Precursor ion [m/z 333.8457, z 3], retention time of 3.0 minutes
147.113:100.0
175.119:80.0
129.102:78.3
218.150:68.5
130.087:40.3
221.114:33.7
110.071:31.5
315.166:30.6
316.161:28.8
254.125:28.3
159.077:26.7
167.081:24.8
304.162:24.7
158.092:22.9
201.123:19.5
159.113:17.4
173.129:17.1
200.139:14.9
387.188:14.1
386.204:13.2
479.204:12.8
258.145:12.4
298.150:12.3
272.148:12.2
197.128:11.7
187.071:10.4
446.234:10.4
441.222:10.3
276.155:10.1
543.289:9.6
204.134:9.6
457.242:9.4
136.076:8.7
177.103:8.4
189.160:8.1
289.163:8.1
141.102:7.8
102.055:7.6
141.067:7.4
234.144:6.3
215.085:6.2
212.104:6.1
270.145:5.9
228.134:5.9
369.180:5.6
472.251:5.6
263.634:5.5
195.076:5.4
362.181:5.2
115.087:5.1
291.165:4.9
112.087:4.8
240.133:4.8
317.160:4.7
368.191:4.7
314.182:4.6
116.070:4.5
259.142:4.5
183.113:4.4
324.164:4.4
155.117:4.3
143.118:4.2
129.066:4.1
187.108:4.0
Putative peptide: KAEGAPNQGK
Probability correct: 0.99
Modifications: none
Matched intensity: 35%
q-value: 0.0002
Species: Mus musculus
Neutral mass: 998.515 Da
Order not shown by the fragments: K1-A2, E3-G4, N7-Q8
Interpreted peaks: imm E (102.055) | y1-H2O (129.102) | y1-NH3 (130.087) | y1 (147.113) | b2-NH3 (183.113) | y2-NH3 (187.108) | b2 (200.139) | y2 (204.134) | y5-NH3 2+ (263.634) | y5 2+ (272.148) | y3-H2O (314.182) | y3-NH3 (315.166) | b4-H2O (368.191) | b4-NH3 (369.180) | b4 (386.204) | y4 (446.234) | b5 (457.242) | y5 (543.289)

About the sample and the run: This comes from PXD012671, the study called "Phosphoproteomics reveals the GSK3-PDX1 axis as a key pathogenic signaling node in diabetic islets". The study covers Homo sapiens and Mus musculus. SDC lysis, single-step reduction/alkylation, tryptic digestion (iST); phosphopeptides enriched with TiO2 (EasyPhos); single-run LC-MS/MS without prefractionation on Q Exactive. Experimental condition: material: pancreatic islets. Proteolytic enzyme: trypsin. Acquired on Q Exactive with HCD.